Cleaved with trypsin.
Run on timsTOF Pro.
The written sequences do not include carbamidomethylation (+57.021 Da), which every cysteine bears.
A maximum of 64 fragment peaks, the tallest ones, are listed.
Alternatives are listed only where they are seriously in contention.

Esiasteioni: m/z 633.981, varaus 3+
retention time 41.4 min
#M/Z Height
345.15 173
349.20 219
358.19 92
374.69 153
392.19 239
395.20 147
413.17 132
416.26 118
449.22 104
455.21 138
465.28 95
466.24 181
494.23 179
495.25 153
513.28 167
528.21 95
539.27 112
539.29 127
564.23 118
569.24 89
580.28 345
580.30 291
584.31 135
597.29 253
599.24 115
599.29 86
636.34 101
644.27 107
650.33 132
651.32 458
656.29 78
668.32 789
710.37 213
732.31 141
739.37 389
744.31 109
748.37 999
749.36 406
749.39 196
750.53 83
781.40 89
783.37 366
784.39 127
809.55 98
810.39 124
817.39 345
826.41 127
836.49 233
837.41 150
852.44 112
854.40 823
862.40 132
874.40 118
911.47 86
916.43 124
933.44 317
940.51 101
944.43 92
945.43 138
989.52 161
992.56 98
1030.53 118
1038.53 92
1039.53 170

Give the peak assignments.
395.20 y3
466.24 y4
580.28 y5
651.32 y6
748.37 y7
374.69 y7²⁺
862.40 y8
933.44 y9
783.37 b7
854.40 b8
1038.53 b10
449.22 y4-NH3
916.43 y9-NH3
494.23 b4-H2O
826.41 a8

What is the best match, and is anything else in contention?
WPLDEAAALANPANAYGR
Estimated probability: 0.99

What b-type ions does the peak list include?
b7, b8 and b10.

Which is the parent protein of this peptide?
tRNA N6-adenosine threonylcarbamoyltransferase (tsaD, Q9ABZ9), residues 345 to 362.